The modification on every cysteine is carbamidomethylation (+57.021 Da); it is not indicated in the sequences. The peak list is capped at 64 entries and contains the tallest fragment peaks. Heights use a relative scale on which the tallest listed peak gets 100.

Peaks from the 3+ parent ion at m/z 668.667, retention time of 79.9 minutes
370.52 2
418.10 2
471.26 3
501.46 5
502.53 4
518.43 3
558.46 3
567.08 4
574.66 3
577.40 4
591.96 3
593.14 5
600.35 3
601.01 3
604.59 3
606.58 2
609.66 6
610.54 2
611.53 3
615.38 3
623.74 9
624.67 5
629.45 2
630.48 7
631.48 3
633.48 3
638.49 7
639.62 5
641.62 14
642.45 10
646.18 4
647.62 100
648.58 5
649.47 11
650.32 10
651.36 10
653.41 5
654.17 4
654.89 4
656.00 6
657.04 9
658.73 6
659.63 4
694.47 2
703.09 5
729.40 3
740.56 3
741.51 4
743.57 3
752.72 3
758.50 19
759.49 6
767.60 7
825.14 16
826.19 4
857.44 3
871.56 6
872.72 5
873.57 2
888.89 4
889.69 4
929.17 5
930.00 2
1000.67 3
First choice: [Formyl]-AQKDEEKM[Oxidation]EIQEIQLK [0.85] / anything else [0.15]
Mods: formylation on the N-terminus and oxidation on M8 | Monoisotopic mass: 2002.9881 Da | Explained intensity: 20% | Cleavages seen: 10 of 15 | Source protein: Tropomyosin alpha-1 chain (TPM1, P09493) | Order not shown by the fragments: A1-K3, I13-K16
Peak assignments:
- b4, 471.26
- y4, 501.46
- b5, 600.35
- b10 2+, 623.74
- y5, 630.48
- y5 13C, 631.48
- b6, 729.40
- y6, 758.50
- y6 13C, 759.49
- y13 2+, 825.14
- b7, 857.44
- y7, 871.56
- y8, 1000.67

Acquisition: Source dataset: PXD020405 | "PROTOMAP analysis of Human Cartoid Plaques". Species of origin: Homo sapiens. The proteins underwent trypsin digestion. Fragmentation by CID. Fragment tolerance: 0.5 m/z.